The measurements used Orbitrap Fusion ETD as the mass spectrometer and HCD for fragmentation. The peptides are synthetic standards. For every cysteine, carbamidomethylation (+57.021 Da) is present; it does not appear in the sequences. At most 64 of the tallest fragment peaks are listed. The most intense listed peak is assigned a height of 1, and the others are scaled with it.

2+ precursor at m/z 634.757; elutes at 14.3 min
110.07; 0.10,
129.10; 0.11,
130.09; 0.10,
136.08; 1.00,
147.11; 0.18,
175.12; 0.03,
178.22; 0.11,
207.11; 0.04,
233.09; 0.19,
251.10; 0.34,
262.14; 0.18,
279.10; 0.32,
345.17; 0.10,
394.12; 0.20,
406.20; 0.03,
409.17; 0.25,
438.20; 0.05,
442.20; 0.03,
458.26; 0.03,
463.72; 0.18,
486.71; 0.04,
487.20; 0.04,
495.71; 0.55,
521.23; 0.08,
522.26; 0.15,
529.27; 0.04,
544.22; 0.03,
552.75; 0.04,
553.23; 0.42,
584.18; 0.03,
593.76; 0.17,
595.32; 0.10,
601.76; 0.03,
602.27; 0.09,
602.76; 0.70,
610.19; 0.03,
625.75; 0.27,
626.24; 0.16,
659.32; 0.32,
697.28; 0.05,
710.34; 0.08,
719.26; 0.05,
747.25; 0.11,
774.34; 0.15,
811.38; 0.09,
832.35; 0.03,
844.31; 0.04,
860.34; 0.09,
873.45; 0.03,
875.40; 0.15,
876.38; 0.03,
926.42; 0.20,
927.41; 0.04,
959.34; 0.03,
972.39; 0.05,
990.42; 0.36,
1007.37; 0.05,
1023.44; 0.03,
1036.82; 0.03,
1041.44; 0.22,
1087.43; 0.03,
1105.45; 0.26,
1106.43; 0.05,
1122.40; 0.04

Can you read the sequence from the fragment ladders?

The uncharged mass of the precursor at m/z 634.757 (2+) is 1267.499 Da.

y series, C-terminal residue first, counted from water plus a proton (19.018):
y1 147.11: +128.09 = K
y2 262.14: +115.03 = D
y3 409.17: +147.03 = M(+15.99)
y5 659.32: +250.15 = maybe H + L/I; order not shown
y6 774.34: +115.02 = tentatively D
y7 875.40: +101.06 = T
y8 990.42: +115.02 = D
y9 1105.45: +115.03 = D
Taking the last y ion from MH+ leaves 163.06 = Y

The b-ion series, read from the N-terminus, with a start of 1.007 (one proton):
b2 279.10: +278.09 = maybe D + Y, or F + M, or M + M(+15.99); order not shown
b3 394.12: +115.02 = D
b 747.25: +353.13 = a gap, left open
b 860.34: +113.09 = L/I
b 1007.37: +147.03 = M(+15.99)
b 1122.40: +115.03 = D
Gap from the last b ion to MH+ - H2O: 128.10 = K

From b 747.25, y 659.32 and the neutral mass: 137.06 = H

What the steps support is YDDT{115.02}HLM(ox)DK; they leave the rest open. L is written for L/I.

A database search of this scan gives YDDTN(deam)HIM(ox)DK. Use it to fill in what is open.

115.02 Da is N(deam), whose residues add up to 115.027.
The peptide's calculated mass is 1267.503 Da.

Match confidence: 99%
Peak labels: Imm-H 110.07; y1-H2O 129.10; y1-NH3 130.09; Imm-Y 136.08; y1 147.11; a2 251.10; y2 262.14; b2 279.10; y3-CH4SO 345.17; b3 394.12; y7-CH4SO 2+ 406.20; y3 409.17; y7 2+ 438.20; y4-CH4SO 458.26; y8-CH4SO 2+ 463.72; y8-H2O 2+ 486.71; y8-NH3 2+ 487.20; y8 2+ 495.71; y9-CH4SO 2+ 521.23; y9-H2O 2+ 544.22; y9 2+ 553.23; y5-CH4SO 595.32; p-CH4SO 2+ 602.76; p-H2O 2+ 625.75; y5 659.32; y6-CH4SO 710.34; a6 719.26; b6 747.25; y6 774.34; y7-CH4SO 811.38; a7 832.35; b7 860.34; y7 875.40; y8-CH4SO 926.42; y8 990.42; b8 1007.37; y9-CH4SO 1041.44; y9-H2O 1087.43; y9 1105.45; y9 M+1 1106.43; b9 1122.40